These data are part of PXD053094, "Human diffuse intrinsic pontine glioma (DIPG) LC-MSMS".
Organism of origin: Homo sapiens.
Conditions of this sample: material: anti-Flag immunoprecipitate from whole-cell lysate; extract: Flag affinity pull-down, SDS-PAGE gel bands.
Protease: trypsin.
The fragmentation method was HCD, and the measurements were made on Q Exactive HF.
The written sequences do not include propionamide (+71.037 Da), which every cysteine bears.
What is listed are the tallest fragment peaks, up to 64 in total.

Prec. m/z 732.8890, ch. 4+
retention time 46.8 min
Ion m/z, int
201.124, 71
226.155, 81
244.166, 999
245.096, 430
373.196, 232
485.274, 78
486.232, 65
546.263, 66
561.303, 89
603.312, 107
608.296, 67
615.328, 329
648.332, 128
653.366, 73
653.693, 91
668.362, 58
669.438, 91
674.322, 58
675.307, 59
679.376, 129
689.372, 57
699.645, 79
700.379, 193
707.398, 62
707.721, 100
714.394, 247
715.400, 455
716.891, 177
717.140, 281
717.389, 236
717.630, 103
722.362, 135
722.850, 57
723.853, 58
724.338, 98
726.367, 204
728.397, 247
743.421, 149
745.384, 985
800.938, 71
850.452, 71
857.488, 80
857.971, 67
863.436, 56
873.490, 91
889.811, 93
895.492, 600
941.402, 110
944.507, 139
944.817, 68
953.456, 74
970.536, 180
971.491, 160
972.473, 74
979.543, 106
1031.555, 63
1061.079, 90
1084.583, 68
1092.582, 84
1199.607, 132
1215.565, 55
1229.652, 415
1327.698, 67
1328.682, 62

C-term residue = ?
That is arginine (R).

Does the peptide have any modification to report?
Yes. What should be reported: oxidation on M2.

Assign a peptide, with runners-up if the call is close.
PM[Oxidation]PSRPSTTPFIDKKPTSAKPSSTTPR [confident]

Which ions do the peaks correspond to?
745.384 → y7
895.492 → y25^3
245.096 → b2
1229.652 → y12
615.328 → y12^2
717.140 → parent-CH4SO^4 isotope
728.397 → parent-H2O^4
717.389 → parent-CH4SO^4 2nd isotope
373.196 → y7^2
970.536 → y18-H2O^2
716.891 → parent-CH4SO^4
743.421 → y14^2
944.507 → y9
722.362 → b13^2
679.376 → y13^2
648.332 → y6
979.543 → y18^2
873.490 → y8
561.303 → y5
1092.582 → b20^2
226.155 → int KP
857.488 → y16^2
485.274 → int PTSAK
953.456 → b9-H2O
653.366 → y18^3
800.938 → y15^2
850.452 → b15^2
608.296 → b11^2
486.232 → b9^2
1031.555 → y10
1328.682 → b12
1215.565 → b11

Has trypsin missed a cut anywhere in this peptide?
Missed after K14; count 1.

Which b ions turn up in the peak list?
b2, b9, b11, b12, b13, b15 and b20.